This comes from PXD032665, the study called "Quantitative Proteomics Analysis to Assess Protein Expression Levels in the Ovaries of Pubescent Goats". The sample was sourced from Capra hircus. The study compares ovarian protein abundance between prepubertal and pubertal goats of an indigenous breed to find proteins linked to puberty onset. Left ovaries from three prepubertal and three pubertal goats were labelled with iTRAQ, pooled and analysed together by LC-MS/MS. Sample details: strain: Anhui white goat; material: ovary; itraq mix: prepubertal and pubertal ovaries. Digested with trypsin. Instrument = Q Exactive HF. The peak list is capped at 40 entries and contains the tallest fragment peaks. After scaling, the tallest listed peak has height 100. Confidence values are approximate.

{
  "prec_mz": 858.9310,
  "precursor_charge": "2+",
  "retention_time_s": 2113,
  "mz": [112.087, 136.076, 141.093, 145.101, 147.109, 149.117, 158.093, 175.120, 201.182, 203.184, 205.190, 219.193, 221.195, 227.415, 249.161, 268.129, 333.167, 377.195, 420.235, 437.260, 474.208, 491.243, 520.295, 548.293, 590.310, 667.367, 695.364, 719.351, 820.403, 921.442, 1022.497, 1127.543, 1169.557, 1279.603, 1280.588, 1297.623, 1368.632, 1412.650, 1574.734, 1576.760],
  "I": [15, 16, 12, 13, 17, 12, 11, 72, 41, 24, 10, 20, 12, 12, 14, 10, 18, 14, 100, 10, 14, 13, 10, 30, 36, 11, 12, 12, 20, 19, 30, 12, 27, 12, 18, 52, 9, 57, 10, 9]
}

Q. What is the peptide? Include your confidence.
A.
1. [iTRAQ8plex]-DQFTTTEVNMAR - very high, 99%

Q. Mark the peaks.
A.
ion	m/z
b1	420.235
y1	175.120
y11	1297.623
y5	590.310
b2	548.293
y9	1022.497
y10	1169.557
y7	820.403
y8	921.442
y11-NH3	1280.588
imm(R-NH3)	112.087
y4-NH3	474.208
y3	377.195
y4	491.243
b3	695.364
y11-H2O	1279.603
b7	1127.543
y6	719.351
y1-NH3	158.093
a3	667.367
a2	520.295

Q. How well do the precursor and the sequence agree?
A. Theory gives m/z 858.9300; the error is then +1.1 ppm.